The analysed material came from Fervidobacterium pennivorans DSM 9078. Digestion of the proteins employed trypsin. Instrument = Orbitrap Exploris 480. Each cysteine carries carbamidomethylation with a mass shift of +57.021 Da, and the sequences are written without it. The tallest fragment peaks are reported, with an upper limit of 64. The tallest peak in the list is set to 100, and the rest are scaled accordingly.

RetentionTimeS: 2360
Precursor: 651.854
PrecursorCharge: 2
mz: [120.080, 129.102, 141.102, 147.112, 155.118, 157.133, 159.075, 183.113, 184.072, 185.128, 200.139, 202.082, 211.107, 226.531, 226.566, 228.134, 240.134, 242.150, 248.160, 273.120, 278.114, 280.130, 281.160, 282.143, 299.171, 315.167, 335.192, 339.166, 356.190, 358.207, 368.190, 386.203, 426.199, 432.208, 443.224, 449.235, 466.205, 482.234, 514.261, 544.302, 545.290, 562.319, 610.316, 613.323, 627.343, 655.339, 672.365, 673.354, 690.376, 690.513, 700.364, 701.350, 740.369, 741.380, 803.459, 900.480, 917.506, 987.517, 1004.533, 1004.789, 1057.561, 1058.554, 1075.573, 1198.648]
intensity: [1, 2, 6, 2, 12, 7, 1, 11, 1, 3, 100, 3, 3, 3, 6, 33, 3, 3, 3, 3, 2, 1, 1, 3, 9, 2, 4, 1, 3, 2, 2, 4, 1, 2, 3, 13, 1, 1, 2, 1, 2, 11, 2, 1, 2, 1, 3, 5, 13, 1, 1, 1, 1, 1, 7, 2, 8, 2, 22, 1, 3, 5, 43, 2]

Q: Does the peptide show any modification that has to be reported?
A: None to report.

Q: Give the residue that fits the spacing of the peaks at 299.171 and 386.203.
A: The interval measures 87.032 and matches serine (S), residue mass 87.032.

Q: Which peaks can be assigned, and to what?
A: 129.102 -> y1-H2O, 147.112 -> y1, 157.133 -> int(IA-CO), 159.075 -> int(AS), 184.072 -> int(SN-H2O), 185.128 -> int(IA), 200.139 -> a2, 202.082 -> int(SN), 211.107 -> b2-NH3, 228.134 -> b2, 242.150 -> int(IQ), 248.160 -> y2, 273.120 -> int(ASN), 281.160 -> b3-H2O, 282.143 -> b3-NH3, 299.171 -> b3, 315.167 -> int(SNI), 335.192 -> y3, 356.190 -> int(NIQ), 358.207 -> a4, 368.190 -> b4-H2O, 386.203 -> b4, 432.208 -> y4-NH3, 443.224 -> int(SNIQ), 449.235 -> y4, 482.234 -> b5-H2O, 544.302 -> y5-H2O, 545.290 -> y5-NH3, 562.319 -> y5, 613.323 -> b6, 672.365 -> y6-H2O, 673.354 -> y6-NH3, 690.376 -> y6, 803.459 -> y7, 900.480 -> y8-NH3, 917.506 -> y8, 987.517 -> y9-NH3, 1004.533 -> y9, 1057.561 -> y10-H2O, 1058.554 -> y10-NH3, 1075.573 -> y10

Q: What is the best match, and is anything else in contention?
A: NIASNIQINSTK [confident]

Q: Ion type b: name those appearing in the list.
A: b2, b3, b4 and b6.